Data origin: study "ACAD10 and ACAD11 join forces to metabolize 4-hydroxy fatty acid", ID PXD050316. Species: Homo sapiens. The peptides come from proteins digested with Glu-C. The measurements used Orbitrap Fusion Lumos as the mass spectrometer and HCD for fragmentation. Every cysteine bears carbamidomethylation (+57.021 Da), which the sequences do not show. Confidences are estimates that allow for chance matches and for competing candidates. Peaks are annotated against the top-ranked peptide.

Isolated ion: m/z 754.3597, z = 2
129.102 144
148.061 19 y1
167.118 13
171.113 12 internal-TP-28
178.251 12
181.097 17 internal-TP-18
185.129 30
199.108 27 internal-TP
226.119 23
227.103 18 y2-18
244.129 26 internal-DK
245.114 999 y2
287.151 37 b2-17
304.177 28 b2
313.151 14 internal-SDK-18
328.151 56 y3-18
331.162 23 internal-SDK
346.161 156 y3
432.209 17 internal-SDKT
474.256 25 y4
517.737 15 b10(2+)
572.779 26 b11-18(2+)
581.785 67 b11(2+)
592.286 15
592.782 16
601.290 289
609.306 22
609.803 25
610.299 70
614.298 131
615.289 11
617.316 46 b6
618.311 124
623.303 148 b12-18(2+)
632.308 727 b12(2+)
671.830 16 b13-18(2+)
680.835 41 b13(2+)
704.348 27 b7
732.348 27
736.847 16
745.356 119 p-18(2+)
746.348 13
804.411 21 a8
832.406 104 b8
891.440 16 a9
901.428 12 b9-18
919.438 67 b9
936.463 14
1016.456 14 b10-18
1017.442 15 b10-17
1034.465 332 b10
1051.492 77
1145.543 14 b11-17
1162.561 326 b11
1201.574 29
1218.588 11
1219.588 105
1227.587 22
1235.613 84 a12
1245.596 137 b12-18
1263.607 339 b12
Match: FRQGGASQSDKTPE, 99%
Formula: C62H98N20O24
Error: -1.0 ppm
Protein: Solute carrier family 2, facilitated glucose transporter member 1 (SLC2A1, P11166)
Position in protein: 467-480
Taxon: Homo sapiens
Observed mass: 1506.705 Da